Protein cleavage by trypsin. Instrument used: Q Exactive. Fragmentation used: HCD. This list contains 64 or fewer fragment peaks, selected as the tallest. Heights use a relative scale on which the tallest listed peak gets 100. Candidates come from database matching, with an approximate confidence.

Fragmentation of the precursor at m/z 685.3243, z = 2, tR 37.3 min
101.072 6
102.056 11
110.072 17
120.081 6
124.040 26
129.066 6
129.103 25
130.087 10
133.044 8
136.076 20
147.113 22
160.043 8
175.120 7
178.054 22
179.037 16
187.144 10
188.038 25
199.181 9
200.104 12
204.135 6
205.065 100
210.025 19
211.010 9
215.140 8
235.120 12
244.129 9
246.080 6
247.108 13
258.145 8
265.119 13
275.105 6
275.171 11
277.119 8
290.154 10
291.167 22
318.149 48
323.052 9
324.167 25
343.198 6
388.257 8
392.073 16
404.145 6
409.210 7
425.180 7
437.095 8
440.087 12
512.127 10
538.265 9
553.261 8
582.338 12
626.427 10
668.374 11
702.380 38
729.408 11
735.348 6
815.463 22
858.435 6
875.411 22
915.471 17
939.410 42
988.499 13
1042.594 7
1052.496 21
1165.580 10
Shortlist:
#1 GM[Oxidation]ILGM[Oxidation]EDTVSGK - almost certain
PTMs: oxidation on M2 and oxidation on M6 | Formula: C55H96N14O22S2 | Error: +5.5 ppm | Bonds covered: 7 of 12 | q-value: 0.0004 | Stretches of unproven order: G1-M2, G5-M6, E7-V10
Labelled peaks:
imm(E): 102.056
y(1)-H2O: 129.103
y(1)-NH3: 130.087
y(1): 147.113
y(2): 204.135
b(2): 205.065
internal VSG: 244.129
a(3): 290.154
y(3): 291.167
b(3): 318.149
y(7): 735.348
y(9)-CH4SO: 875.411
y(9): 939.410
y(10)-CH4SO: 988.499
y(10): 1052.496
y(11): 1165.580